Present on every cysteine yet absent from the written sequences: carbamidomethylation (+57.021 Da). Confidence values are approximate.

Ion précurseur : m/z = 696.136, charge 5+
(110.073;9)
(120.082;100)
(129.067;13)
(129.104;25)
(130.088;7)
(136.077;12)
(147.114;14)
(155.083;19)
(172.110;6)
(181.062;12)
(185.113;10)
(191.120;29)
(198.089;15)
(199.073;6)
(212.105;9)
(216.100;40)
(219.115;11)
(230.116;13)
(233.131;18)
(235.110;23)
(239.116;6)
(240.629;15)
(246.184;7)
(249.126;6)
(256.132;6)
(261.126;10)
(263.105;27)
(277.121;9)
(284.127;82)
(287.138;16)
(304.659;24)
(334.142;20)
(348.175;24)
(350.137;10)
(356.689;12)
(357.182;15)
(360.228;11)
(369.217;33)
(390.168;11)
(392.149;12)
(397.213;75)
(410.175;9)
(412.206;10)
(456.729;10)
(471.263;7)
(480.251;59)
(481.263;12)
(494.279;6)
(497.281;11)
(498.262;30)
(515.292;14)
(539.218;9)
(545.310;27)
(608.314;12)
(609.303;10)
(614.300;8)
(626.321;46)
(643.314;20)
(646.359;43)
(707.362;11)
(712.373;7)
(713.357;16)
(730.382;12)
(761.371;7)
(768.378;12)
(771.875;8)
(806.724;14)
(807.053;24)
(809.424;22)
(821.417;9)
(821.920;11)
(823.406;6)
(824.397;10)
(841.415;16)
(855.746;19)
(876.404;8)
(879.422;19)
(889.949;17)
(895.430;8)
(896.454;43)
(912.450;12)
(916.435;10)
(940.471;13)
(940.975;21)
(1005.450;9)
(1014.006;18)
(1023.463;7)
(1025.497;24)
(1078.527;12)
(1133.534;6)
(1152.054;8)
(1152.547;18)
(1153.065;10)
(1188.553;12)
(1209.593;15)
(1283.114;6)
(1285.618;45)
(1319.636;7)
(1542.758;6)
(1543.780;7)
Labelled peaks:
ion	m/z
y1 +K	147.114
y2 +V	246.184
y3 +N	360.228
y5 +GQ	545.310
y6 +T	646.359
y7 +Y	809.424
y8 +S	896.454
y9 +E	1025.497
y11 +PY	1285.618
y11++	643.314
y12++ +K	707.362
y13 +E	1542.758
y14++ +V	821.417
y15++ +H	889.949
y16++ +T	940.471
y17++ +F	1014.006
y18++ +E	1078.527
y19+++ +F	768.378
y20+++ +D	806.724
y21++ +F	1283.114
y21+++	855.746
y22+++ +A	879.422
b2 +PG	155.083
b3 +E	284.127
b4 +I	397.213
b5 +T	498.262
b6 +Q	626.321
b7 +S	713.357
b8 +Q	841.415
b9 +A	912.450
y1-H2O	129.104
y1-NH3	130.088
y4-NH3	471.263
b5-H2O	480.251
b6-H2O	608.314
b8-H2O	823.406
b9-NH3	895.430
a3	256.132
a4	369.217
internal-AF-CO	191.120
internal-QS-H2O	198.089
internal-TQ-H2O	212.105
internal-QS	216.100
internal-AF	219.115
internal-TQ	230.116
internal-PY-CO	233.131
internal-FD-CO	235.110
internal-TH	239.116
internal-FT	249.126
internal-PY	261.126
internal-FD	263.105
internal-FE	277.121
internal-SQA	287.138
internal-AFD	334.142
internal-PYE	390.168
internal-DFE	392.149
internal-FDF	410.175
internal-HVEK	494.279
internal-FDFE	539.218
imm. H	110.073
imm. F	120.082
imm. Y	136.077
y20+++ isotope	807.053
y14++ isotope	821.920
y16++ isotope	940.975
Sequence: PGEITQSQAFDFEFTHVEKPYESYTGQNVK
Conf.: 0.99
Calculated monoisotopic mass: 3475.6208 Da
Intensity explained: 78%
Backbone bonds with an ion: 26 of 29
Observed mass: 3475.644 Da
Residues whose order the peaks leave open: P1-G2, P20-Y21, G26-Q27

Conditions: The sample material stems from Homo sapiens. Digestion was done with trypsin. MS/MS fragmentation: HCD.